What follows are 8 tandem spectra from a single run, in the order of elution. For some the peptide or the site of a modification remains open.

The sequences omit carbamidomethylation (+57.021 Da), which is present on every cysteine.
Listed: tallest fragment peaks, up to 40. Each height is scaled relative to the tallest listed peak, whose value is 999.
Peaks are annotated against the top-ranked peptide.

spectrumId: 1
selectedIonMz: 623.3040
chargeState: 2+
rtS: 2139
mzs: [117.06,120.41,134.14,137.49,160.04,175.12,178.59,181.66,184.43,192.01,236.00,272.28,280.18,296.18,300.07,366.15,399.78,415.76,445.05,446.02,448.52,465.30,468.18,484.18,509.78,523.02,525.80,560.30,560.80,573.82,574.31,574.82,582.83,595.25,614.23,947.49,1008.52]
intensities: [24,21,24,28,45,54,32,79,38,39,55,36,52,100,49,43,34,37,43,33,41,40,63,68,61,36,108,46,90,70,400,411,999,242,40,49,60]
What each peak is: none
Proposed sequence: none found

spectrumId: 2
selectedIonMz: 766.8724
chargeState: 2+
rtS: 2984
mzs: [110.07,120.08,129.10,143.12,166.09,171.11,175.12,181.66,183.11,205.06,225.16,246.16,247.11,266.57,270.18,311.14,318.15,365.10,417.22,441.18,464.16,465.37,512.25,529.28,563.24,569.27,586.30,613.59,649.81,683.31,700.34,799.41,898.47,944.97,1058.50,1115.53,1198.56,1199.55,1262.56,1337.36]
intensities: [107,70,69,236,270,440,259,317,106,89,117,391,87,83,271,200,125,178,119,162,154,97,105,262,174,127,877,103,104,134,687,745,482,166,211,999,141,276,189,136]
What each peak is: none
Proposed sequence: no confident match
Several fragments fit a peptide of similar m/z: VAVM[Oxidation]GCVVNGPGEAR (2+, m/z 766.37): b2 at 171.11, y1 at 175.12, y2 at 246.16, b3 at 270.18, b4 at 417.22, y5 at 529.28, y6 at 586.30, y7 at 700.34, y8 at 799.41, y9 at 898.47, y10 at 1058.50, y11 at 1115.53, y12 at 1262.56

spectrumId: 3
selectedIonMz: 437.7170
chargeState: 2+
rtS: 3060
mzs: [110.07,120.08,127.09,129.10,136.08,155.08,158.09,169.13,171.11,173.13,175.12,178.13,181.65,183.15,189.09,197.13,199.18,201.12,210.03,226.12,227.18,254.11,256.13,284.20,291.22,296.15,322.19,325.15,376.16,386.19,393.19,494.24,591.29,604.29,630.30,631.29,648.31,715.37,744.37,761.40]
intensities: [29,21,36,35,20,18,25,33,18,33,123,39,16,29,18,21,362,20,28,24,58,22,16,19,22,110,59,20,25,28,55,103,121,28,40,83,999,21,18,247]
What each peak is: none
Proposed sequence: none found

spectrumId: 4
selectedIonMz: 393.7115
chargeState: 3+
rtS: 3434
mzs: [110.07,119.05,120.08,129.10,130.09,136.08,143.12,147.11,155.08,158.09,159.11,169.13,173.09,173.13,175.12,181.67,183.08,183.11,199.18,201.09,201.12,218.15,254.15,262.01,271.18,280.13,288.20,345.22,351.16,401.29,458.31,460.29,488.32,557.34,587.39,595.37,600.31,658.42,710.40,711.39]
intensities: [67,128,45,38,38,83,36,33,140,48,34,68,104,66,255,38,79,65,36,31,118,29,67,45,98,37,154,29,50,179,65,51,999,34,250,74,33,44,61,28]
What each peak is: none
Proposed sequence: unidentified

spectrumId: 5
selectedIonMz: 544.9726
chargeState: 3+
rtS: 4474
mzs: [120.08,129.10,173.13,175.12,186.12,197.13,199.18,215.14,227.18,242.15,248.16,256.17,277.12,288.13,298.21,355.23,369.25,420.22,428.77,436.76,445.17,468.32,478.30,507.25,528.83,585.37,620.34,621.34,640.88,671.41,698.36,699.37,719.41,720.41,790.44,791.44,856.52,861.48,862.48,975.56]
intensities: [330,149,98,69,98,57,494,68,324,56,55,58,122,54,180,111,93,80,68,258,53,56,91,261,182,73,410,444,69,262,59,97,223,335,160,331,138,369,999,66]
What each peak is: none
Proposed sequence: no peptide assigned
Several fragments fit a peptide of similar m/z: LLAAVLSSASR (2+, m/z 544.33): y1 at 175.12, b2 at 227.18, b3 at 298.21, b4 at 369.25, y4 at 420.22, b5 at 468.32, y5 at 507.25, y6 at 620.34, y7 at 719.41, y8 at 790.44, y9 at 861.48

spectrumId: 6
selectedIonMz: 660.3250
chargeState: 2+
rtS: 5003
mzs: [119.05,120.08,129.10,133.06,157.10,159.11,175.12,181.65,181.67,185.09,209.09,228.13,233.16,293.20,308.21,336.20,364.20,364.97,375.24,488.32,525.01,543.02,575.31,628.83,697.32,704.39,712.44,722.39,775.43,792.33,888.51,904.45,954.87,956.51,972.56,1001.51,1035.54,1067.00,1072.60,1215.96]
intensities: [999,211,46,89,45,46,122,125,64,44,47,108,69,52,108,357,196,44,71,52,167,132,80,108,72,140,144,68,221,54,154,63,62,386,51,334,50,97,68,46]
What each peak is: none
Proposed sequence: no confident match
Several fragments fit a peptide of similar m/z: SPTM[Oxidation]LATDLSLR (2+, m/z 660.85): y1 at 175.12, b2 at 185.09, y3 at 375.24, y4 at 488.32, y6 at 704.39, y7 at 775.43, y8 at 888.51, y9 at 1035.54

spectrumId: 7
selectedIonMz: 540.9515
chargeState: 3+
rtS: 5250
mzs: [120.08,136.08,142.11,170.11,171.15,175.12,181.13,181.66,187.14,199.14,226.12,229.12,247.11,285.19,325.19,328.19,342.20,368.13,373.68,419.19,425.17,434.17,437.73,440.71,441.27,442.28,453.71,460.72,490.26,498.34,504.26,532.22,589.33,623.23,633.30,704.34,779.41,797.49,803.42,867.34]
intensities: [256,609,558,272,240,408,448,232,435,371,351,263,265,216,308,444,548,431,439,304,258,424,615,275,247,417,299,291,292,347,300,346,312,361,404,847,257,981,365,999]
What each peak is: none
Proposed sequence: none found

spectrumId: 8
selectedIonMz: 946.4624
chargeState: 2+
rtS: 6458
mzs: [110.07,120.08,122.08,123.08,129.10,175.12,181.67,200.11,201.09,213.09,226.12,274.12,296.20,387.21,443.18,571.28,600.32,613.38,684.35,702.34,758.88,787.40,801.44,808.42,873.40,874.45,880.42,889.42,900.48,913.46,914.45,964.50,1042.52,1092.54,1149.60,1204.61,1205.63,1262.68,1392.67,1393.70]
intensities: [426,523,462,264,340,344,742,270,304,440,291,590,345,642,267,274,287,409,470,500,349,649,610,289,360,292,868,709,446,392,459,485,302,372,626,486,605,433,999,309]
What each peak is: none
Proposed sequence: none found

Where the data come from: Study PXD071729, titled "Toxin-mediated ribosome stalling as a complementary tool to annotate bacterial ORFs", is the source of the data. Organism(s): Mycobacterium tuberculosis H37Rv. Proteolytic enzyme: trypsin. Which instrument? Orbitrap Eclipse.